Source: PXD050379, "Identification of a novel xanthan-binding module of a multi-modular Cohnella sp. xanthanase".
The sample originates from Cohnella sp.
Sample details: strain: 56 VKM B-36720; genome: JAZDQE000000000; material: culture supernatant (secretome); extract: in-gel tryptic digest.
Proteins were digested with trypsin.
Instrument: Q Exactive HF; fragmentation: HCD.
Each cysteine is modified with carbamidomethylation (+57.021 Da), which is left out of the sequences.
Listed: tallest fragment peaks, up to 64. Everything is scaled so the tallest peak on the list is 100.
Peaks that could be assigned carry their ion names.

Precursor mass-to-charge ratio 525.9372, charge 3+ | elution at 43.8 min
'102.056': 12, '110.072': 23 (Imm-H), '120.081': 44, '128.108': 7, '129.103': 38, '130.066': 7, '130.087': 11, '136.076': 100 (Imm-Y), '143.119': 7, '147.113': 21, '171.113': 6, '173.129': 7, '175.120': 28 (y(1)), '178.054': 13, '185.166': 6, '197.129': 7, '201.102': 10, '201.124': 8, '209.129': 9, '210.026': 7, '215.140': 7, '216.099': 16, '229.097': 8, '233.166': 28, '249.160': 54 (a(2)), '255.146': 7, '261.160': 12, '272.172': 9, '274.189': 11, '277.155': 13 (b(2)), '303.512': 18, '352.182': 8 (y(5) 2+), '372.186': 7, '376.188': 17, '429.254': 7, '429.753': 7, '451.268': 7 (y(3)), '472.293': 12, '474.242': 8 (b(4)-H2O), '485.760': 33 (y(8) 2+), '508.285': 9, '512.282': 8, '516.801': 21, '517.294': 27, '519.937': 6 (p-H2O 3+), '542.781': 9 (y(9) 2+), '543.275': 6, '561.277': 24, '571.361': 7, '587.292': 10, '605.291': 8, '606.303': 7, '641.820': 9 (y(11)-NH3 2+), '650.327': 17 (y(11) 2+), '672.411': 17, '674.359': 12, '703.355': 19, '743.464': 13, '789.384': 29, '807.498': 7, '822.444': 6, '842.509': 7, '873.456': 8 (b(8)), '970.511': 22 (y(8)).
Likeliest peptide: YLTNNPGLHDYLR [firm]
Chemical formula: C71H106N20O21
Precursor error: +3.6 ppm
Share of listed intensity explained: 36%
Bond coverage: 6 of 12
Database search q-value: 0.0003
Source protein: Alpha-glucosidase (KB449_10505, A0ABT6TEX4)
Residues: 221-233
Neutral mass: 1574.790 Da
Residues the ladder does not order: Y1-L2, T3-N4, P6-L8, H9-D10, Y11-L12